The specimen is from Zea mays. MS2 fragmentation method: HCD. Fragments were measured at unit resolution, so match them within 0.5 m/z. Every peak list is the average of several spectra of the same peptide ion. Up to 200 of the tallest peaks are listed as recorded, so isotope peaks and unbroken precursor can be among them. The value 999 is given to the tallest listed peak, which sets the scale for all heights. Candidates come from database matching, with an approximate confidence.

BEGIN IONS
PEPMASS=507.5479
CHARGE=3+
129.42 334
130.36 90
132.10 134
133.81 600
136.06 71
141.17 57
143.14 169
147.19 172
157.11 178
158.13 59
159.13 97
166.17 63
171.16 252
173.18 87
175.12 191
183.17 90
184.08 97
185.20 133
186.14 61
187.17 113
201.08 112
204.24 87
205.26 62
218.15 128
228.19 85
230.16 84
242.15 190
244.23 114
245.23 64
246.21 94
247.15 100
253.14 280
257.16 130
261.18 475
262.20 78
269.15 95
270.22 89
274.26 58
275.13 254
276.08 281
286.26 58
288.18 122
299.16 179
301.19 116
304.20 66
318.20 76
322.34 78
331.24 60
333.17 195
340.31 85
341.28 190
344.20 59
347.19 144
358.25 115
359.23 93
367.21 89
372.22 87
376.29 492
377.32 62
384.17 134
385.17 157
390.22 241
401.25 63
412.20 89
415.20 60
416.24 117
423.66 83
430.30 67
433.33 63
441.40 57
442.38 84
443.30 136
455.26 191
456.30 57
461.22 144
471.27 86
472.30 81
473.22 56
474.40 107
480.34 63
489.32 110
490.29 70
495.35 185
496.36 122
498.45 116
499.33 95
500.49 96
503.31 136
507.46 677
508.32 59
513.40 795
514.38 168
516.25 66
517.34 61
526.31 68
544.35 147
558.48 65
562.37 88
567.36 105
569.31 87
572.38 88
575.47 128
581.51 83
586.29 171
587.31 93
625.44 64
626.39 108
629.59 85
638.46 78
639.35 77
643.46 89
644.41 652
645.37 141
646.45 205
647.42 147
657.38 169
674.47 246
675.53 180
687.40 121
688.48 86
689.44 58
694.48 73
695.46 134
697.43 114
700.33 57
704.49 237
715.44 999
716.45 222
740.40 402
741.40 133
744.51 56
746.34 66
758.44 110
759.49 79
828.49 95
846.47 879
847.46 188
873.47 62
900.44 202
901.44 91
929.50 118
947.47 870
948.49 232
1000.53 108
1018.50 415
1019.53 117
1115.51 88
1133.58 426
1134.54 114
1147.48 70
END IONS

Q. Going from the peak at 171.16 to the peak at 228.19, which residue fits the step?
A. A residue mass of 57.02, that of glycine (G), matches the observed gap of 57.03.

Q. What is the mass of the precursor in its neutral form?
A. 1519.622 Da, the result of (m/z minus 1.00728) times 3.

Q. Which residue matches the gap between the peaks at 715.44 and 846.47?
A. Subtraction gives 131.03, which matches the residue mass of methionine (M) (131.04).

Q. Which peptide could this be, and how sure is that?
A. IGGC(cam)DATMAMHDGGK (secure)

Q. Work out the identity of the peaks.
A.
147.19  y1 +K
204.24  y2 +G
261.18  y3 +G
376.29  y4 +D
513.40  y5 +H
644.41  y6 +M
715.44  y7 +A
846.47  y8 +M
947.47  y9 +T
474.40  y9++
1018.50  y10 +A
1133.58  y11 +D
567.36  y11++
704.49  y14++ +GGC(cam)
171.16  b2 +IG
228.19  b3 +G
503.31  b5 +C(cam)D
187.17  y2-NH3
244.23  y3-NH3
495.35  y5-H2O
626.39  y6-H2O
657.38  b7-H2O
430.30  b9-H2O++
358.25  y7++ or y4-H2O
377.32  y4 isotope
514.38  y5 isotope
645.37  y6 isotope
716.45  y7 isotope
847.46  y8 isotope
948.49  y9 isotope
1019.53  y10 isotope
1134.54  y11 isotope